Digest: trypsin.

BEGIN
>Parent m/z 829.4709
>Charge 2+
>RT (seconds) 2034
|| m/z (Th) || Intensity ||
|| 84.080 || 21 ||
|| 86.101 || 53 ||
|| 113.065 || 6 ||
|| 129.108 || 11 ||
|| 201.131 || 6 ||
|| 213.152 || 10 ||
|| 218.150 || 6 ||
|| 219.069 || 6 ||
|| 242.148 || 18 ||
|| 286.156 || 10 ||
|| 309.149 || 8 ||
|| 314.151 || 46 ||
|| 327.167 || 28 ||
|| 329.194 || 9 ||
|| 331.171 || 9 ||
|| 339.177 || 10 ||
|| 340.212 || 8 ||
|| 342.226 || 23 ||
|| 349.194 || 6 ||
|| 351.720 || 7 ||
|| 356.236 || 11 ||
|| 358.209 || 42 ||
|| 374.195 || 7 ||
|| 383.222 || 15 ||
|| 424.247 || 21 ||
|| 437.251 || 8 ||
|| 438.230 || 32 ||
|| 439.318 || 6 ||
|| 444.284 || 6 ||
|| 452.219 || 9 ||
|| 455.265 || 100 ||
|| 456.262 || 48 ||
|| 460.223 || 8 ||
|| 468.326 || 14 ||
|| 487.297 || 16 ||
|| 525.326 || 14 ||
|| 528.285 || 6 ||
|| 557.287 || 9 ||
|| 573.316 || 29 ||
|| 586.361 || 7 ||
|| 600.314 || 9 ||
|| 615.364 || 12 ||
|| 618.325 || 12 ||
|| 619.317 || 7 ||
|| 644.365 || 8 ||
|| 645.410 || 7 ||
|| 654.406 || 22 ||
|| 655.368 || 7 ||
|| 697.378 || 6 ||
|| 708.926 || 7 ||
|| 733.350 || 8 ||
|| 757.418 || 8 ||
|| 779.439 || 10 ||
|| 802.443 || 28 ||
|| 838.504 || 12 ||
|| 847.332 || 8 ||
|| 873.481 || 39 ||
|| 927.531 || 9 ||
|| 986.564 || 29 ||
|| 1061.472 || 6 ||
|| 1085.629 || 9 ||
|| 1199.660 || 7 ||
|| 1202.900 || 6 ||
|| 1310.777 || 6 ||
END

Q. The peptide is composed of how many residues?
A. Length: 15 residues.

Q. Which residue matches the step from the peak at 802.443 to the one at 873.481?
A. Peak-to-peak difference 71.038; matches alanine (A), residue mass 71.037.

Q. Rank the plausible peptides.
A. MSLQLVLAALYPPNK
Probability correct: 0.99

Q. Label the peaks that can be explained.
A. K-NH3 immonium (84.080), internal LQ (242.148), b(3)-H2O (314.151), y(3) (358.209), y(8)(2+) (437.251), y(4)-NH3 (438.230), y(4) (455.265), y(4) 13C (456.262), b(4) (460.223), b(5) (573.316), y(5) (618.325), y(5) 13C (619.317), y(7) (802.443), y(8) (873.481), b(9) (927.531), y(9) (986.564), y(10) (1085.629)

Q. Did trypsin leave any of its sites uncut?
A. None.

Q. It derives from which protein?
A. Venom acid phosphatase Acph-1 (Q5BLY5), residues 100 to 114; it is shared, with other genes numbering 1.

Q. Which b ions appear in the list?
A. b4, b5 and b9.